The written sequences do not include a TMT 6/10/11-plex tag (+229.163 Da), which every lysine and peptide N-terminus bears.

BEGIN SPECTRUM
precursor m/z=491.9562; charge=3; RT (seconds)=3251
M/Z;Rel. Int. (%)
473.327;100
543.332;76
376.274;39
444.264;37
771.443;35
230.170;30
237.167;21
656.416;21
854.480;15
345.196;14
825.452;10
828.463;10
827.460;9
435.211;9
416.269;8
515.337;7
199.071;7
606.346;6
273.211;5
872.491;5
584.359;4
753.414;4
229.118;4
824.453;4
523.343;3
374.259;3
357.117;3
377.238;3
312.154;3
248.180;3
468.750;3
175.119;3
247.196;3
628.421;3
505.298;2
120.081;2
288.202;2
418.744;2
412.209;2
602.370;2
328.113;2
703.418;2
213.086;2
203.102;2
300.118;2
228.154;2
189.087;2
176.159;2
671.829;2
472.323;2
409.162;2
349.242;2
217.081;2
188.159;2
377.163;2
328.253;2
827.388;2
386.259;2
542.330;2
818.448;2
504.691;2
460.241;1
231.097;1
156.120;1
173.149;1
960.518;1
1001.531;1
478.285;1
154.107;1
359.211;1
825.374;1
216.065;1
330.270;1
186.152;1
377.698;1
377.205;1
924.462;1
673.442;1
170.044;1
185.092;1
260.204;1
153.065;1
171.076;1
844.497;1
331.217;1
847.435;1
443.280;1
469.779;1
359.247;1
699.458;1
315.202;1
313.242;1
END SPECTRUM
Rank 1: DVVIDTEPK
Probability correct: 0.99
Modified residues: only the fixed ones
Calculated monoisotopic mass: 1472.8492 Da
Precursor mass error: -1.6 ppm
Backbone bonds with an ion: 8 of 8
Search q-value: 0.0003
From protein: Protein FRG1 homolog (FRG1, Q9VWA8)
Observed mass: 1472.847 Da
What each peak is: 189.09 [internal-DT-CO], 199.07 [internal-DT-H2O], 203.10 [internal-TE-CO], 213.09 [internal-TE-H2O], 217.08 [internal-DT], 229.12 [internal-ID], 230.17 [tag ion], 231.10 [internal-TE], 237.17 [y2++], 345.20 [b1], 359.25 [y1-NH3], 376.27 [y1], 416.27 [a2], 444.26 [b2], 473.33 [y2], 515.34 [a3], 543.33 [b3], 584.36 [y3-H2O], 602.37 [y3], 628.42 [a4], 656.42 [b4], 703.42 [y4], 771.44 [b5], 818.45 [y5], 844.50 [a6], 854.48 [b6-H2O], 872.49 [b6], 1001.53 [b7]

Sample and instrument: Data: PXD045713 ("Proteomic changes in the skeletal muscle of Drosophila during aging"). Source organism: Drosophila melanogaster. The enzyme used for digestion was trypsin. Instrument used: Orbitrap Fusion. Fragmentation used: HCD.